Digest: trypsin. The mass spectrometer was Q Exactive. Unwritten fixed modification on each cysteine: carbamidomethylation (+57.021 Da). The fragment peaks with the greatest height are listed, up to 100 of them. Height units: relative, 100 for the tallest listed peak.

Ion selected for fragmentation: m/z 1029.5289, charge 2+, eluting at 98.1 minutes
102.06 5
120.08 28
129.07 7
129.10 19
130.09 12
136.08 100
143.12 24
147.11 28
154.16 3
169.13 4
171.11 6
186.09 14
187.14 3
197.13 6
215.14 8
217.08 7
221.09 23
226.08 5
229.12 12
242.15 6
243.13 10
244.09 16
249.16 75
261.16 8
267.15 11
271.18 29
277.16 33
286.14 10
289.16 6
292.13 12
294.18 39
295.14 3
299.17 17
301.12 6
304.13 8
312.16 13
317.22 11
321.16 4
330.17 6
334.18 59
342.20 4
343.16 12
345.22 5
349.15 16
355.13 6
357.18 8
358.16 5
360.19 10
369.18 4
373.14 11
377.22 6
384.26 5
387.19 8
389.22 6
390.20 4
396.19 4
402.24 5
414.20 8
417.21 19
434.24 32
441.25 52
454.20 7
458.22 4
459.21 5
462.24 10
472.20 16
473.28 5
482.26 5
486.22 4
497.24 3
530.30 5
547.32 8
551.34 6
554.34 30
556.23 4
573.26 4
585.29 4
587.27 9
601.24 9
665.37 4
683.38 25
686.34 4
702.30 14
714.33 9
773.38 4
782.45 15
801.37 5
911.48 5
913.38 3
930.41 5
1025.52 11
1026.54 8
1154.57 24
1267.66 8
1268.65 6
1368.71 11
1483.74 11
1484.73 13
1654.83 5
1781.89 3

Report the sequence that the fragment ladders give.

The precursor ion (m/z 1029.5289, charge 2+) has a neutral mass of 2057.043 Da.

Beginning at water plus a proton (19.018), read the y ions from the C-terminus:
y1 147.11: +128.09 = K
y2 294.18: +147.07 = F
y3 441.25: +147.07 = F
y4 554.34: +113.09 = L/I
y5 683.38: +129.04 = E
y6 782.45: +99.07 = V
y7 911.48: +129.03 = E
y8 1025.52: +114.04 = N
y9 1154.57: +129.05 = E
y10 1267.66: +113.09 = L/I
y11 1368.71: +101.05 = T
y12 1483.74: +115.03 = D
y(n) 1781.89: +298.15 = a gap of unknown composition
Step from the final y ion to the whole peptide (MH+): 276.16 = a mass that would fit L/I + Y

Starting from a proton (1.007), the b series reads from the N-terminus:
b2 277.16: +276.15 = a mass that would fit L/I + Y
b3 334.18: +57.02 = G
b(n) 462.24: +128.06 = a mass that would fit Q, or A + G

From b 462.24, y 1483.74 and the neutral mass: 113.08 = L/I

Sequence with mass gaps: [276.15]G[128.06]LDTLENEVELFFK. Any L could be I.

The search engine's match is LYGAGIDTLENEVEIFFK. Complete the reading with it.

- LY: calculated 276.147, observed 276.15
- AG: calculated 128.059, observed 128.06
Calculated mass 2057.036 Da; observed 2057.043 Da.

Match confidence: 99%
Annotated peaks: immonium E at 102.06, immonium F at 120.08, internal-GA at 129.07, y(1)-H2O at 129.10, y(1)-NH3 at 130.09, immonium Y at 136.08, internal-GI-CO at 143.12, y(1) at 147.11, internal-GI at 171.11, internal-GAG at 186.09, internal-TL-CO at 187.14, internal-TL-H2O at 197.13, internal-TL at 215.14, internal-DT at 217.08, internal-YG at 221.09, internal-EN-H2O at 226.08, internal-ID at 229.12, internal-AGI at 242.15, internal-LE at 243.13, internal-EN at 244.09, a(2) at 249.16, internal-IF at 261.16, internal-FF-CO at 267.15, b(2) at 277.16, internal-GID at 286.14, internal-YGA at 292.13, y(2) at 294.18, internal-FF at 295.14, internal-GAGI at 299.17, internal-IDT-H2O at 312.16, internal-IDT at 330.17, b(3) at 334.18, internal-VEI at 342.20, internal-NEV at 343.16, internal-YGAG at 349.15, internal-ENE-H2O at 355.13, internal-LEN at 357.18, internal-EVE at 358.16, internal-ENE at 373.14, internal-GIDT at 387.19, internal-EIF at 390.20, a(5) at 434.24, y(3) at 441.25, internal-TLEN at 458.22, internal-DTLE at 459.21, b(5) at 462.24, internal-ENEV at 472.20, internal-LENE at 486.22, y(4) at 554.34, y(5)-H2O at 665.37, y(5) at 683.38, b(8)-H2O at 773.38, y(6) at 782.45, y(7) at 911.48, y(8) at 1025.52, y(9) at 1154.57, y(10) at 1267.66, y(11) at 1368.71, y(12) at 1483.74, y(16) at 1781.89